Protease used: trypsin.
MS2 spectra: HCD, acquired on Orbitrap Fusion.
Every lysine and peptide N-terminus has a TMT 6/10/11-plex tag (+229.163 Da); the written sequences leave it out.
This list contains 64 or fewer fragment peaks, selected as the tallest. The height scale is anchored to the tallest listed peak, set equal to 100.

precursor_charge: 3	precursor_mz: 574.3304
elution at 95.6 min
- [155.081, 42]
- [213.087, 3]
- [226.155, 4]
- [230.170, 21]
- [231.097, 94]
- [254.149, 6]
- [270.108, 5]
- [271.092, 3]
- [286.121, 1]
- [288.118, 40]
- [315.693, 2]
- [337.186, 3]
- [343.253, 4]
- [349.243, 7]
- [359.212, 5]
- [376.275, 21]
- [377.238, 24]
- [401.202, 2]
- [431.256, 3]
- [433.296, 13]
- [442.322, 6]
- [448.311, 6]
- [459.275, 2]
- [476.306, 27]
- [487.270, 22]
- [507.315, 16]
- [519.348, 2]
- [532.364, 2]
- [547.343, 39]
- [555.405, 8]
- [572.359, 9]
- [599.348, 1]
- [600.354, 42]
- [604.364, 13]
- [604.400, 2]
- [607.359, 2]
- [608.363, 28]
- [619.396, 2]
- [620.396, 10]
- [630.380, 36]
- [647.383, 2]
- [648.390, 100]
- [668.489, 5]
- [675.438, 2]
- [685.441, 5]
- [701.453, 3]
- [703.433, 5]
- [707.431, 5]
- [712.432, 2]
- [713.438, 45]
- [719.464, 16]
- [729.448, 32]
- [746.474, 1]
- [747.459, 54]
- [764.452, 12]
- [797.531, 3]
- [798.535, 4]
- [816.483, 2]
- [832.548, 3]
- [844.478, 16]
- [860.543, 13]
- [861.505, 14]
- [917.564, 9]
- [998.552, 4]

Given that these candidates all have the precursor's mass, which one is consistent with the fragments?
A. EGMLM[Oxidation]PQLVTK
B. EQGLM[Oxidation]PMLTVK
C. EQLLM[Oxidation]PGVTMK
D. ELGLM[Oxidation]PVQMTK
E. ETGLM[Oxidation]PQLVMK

Option C.

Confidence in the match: 99%
Fragment matches: 376.275 y1, 507.315 y2, 608.363 y3, 707.431 y4, 764.452 y5, 861.505 y6, 431.256 y6(2+), 359.212 b1, 487.270 b2, 600.354 b3, 713.438 b4, 844.478 y6-NH3, 459.275 a2, 572.359 a3, 685.441 a4, 254.149 int(PGV), 230.170 cleaved tag
Probable co-eluting peptide: LVILETSDSVGK (3+), giving 433.296 y2, 442.322 b2, 532.364 y3, 555.405 b3, 619.396 y4, 668.489 b4, 797.531 b5